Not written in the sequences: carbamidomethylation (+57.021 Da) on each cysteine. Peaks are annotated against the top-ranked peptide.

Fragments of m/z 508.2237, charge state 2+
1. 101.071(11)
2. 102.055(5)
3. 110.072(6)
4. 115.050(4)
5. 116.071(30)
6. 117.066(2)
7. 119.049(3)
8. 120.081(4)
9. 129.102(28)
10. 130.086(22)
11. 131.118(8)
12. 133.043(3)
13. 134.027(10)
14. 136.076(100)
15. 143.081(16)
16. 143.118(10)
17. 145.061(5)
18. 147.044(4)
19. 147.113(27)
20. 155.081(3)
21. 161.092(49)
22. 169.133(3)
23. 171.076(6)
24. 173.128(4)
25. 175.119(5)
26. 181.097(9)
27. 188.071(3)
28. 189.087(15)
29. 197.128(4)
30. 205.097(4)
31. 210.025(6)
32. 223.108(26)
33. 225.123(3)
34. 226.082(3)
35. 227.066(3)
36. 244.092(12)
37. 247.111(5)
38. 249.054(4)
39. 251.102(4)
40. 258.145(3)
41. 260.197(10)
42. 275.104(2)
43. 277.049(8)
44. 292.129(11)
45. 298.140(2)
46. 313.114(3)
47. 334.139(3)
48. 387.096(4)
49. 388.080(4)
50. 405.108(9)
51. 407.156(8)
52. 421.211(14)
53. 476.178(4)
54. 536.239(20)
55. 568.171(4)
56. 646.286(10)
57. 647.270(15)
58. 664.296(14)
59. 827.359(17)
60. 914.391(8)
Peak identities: no ion series assigned
Proposed peptide: not identified
Neutral mass: 1014.433 Da

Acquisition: Sampled organism(s): Rattus norvegicus. Recorded for this sample: method: nanoLC-MS/MS, data-dependent acquisition, label-free. Proteins were cut into peptides with trypsin.